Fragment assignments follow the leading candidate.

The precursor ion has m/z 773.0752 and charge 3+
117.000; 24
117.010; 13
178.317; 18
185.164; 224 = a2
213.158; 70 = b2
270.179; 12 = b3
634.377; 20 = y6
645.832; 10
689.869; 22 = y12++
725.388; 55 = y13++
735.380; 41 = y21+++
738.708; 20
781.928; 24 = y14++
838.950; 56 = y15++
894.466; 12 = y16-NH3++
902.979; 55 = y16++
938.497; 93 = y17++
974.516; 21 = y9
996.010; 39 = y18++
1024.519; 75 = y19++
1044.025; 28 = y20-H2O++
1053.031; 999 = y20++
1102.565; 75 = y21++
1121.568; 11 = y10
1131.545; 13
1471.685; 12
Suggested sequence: LVGGDAQNLATRFPQDTLSSVK
Estimated probability: 0.99
Calculated monoisotopic mass: 2316.2074 Da
Matched intensity: 95%
Cleavages seen: 13 of 21
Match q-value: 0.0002
Organism: Rhodotorula toruloides
Neutral mass: 2316.204 Da

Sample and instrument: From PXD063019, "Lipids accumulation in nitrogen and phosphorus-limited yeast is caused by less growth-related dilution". The study's record names Yarrowia lipolytica and Rhodotorula toruloides. Sample details: strain: IFO0880; material: cells; method: label-free data-dependent acquisition, Orbitrap Fusion Lumos. Peptides were produced with trypsin as the protease. Spectra were acquired by HCD fragmentation.